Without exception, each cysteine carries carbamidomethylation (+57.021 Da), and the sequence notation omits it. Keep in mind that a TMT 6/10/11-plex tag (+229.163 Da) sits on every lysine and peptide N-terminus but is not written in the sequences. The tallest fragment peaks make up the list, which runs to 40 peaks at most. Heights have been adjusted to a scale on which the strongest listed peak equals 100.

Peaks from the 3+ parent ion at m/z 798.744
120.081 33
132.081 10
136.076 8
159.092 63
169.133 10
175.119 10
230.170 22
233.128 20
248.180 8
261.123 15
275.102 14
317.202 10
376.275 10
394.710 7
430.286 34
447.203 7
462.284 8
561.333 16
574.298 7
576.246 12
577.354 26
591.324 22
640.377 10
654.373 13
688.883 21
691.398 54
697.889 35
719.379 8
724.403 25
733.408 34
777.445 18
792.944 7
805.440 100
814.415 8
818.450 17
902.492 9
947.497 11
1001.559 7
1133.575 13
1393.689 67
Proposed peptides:
* SLFNNPVPYWEVQPATFR - 90%
Modified residues: only the fixed ones
Molecular formula: C111[13C]4H165N26[15N]O29
Explained intensity: 71%
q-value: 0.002
Protein match: Biglycan (BGN, P21810)
Species: Homo sapiens
Observed mass: 2393.210 Da
Peptide ends: one end was not made by the enzyme
Order not fixed by the main ion series: P8-Y9, P14-F17
Ion assignments: 120.081 = F immonium, 136.076 = Y immonium, 159.092 = W immonium, 175.119 = y1, 230.170 = tag ion, 233.128 = internal PY-CO, 261.123 = internal PY, 317.202 = b1, 430.286 = b2, 447.203 = internal PYW, 574.298 = y5-NH3, 576.246 = internal PYWE, 577.354 = b3, 591.324 = y5, 691.398 = b4, 719.379 = y6, 777.445 = a5, 805.440 = b5, 818.450 = y7, 902.492 = b6, 947.497 = y8, 1001.559 = b7, 1133.575 = y9, 1393.689 = y11

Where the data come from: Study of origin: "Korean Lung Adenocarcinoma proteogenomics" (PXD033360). The origin of the sample is Homo sapiens. The enzyme used for digestion was trypsin. Measured on Q Exactive (HCD).